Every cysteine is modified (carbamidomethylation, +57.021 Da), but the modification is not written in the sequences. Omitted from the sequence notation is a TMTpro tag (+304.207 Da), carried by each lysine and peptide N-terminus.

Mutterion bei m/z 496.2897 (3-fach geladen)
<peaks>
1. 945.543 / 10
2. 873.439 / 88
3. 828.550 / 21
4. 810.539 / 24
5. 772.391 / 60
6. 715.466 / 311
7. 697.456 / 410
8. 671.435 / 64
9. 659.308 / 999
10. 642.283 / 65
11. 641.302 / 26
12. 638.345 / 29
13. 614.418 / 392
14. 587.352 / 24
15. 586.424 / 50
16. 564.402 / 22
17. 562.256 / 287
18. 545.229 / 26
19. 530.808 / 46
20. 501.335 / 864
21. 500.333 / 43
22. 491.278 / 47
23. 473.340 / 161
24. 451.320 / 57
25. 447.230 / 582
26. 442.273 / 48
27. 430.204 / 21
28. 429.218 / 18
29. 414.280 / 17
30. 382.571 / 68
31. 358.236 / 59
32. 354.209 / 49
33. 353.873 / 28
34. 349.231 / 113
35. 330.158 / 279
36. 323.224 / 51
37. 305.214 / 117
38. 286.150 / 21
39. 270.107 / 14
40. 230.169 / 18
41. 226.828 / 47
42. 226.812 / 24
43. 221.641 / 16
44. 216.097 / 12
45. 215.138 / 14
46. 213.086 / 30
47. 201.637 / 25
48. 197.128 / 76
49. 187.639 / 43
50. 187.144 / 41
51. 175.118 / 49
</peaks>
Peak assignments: 175.118 -> y1 +R; 447.230 -> y4 +GSQ; 562.256 -> y5 +D; 659.308 -> y6 +P; 330.158 -> y6++; 772.391 -> y7 +L; 873.439 -> y8 +T; 501.335 -> b2 +PV; 614.418 -> b3 +I; 715.466 -> b4 +T; 828.550 -> b5 +L; 286.150 -> y2-NH3; 429.218 -> y4-H2O; 430.204 -> y4-NH3; 545.229 -> y5-NH3; 641.302 -> y6-H2O; 642.283 -> y6-NH3; 697.456 -> b4-H2O; 810.539 -> b5-H2O; 473.340 -> a2; 586.424 -> a3; 187.144 -> IT-CO internal; 197.128 -> IT-H2O internal; 213.086 -> PD internal; 215.138 -> IT internal; 216.097 -> SQ internal; 270.107 -> PDG internal; 305.214 -> whole tag
Proposed peptide: PVITLPDGSQR
Match confidence: near certain, 99%
Theoretical neutral mass: 1485.8476 Da; Explained intensity: 84%; Backbone bonds with an ion: 7 of 10; Precursor neutral mass: 1485.847 Da

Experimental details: Cleavage enzyme: trypsin. Instrument = Orbitrap Fusion Lumos.